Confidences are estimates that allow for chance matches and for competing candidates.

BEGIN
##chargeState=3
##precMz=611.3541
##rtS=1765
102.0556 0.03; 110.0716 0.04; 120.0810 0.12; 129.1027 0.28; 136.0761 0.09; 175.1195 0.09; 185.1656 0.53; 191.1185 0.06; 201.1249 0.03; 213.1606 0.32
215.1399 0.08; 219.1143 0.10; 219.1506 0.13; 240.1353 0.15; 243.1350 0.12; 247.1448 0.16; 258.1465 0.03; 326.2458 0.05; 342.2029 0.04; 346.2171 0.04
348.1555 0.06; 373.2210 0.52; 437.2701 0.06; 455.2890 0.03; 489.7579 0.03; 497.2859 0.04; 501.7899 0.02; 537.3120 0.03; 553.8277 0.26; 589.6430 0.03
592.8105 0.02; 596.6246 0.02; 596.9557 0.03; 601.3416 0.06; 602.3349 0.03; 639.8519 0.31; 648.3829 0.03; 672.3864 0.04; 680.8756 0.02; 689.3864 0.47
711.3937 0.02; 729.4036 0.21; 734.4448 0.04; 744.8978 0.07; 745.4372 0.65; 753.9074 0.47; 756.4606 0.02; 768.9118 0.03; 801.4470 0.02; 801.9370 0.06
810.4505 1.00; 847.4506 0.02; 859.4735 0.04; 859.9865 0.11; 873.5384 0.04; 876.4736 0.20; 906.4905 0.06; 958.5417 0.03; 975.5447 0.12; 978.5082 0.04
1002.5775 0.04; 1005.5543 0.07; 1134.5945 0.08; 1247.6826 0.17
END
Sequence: LVLEVGDIHVLRDPTR, probability 0.99
Share of listed intensity explained: 59% | Bond coverage: 9 of 15 | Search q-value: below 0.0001 | From protein: Hydrogenase expression/formation protein HypE (hypE, Q72F88) | Protein positions: 206-221 | Protein's organism: Nitratidesulfovibrio vulgaris | Precursor neutral mass: 1831.040 Da
Explained peaks: 102.0556: immonium E, 110.0716: immonium H, 175.1195: y1+, 185.1656: a2+, 213.1606: b2+, 215.1399: int LE-CO, 243.1350: int LE, 326.2458: b3+, 342.2029: int VLE, 373.2210: y3+, 455.2890: b4+, 497.2859: y8++, 553.8277: y9++, 602.3349: y10-H2O++, 639.8519: y11++, 680.8756: y12-NH3++, 689.3864: y12++, 744.8978: y13-H2O++, 753.9074: y13++, 801.4470: y14-H2O++, 801.9370: y14-NH3++, 810.4505: y14++, 859.9865: y15++, 958.5417: b9-H2O+, 975.5447: y8-H2O+
Another precursor seems to contribute: FVVFGAGQIRQ (2+, m/z 611.35): 247.1448: b2+, 346.2171: b3+, 601.3416: y5+, 672.3864: y6+, 729.4036: y7+, 876.4736: y8+

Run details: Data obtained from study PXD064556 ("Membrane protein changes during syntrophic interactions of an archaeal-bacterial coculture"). The study covers Nitratidesulfovibrio vulgaris str. Hildenborough and Methanococcus maripaludis S2. Sample conditions: material: whole cells; medium: CCMA medium, anaerobic, 37 °C; time: stationary phase. Digestion: trypsin. Note that the data were acquired on Orbitrap Exploris 480 with HCD fragmentation.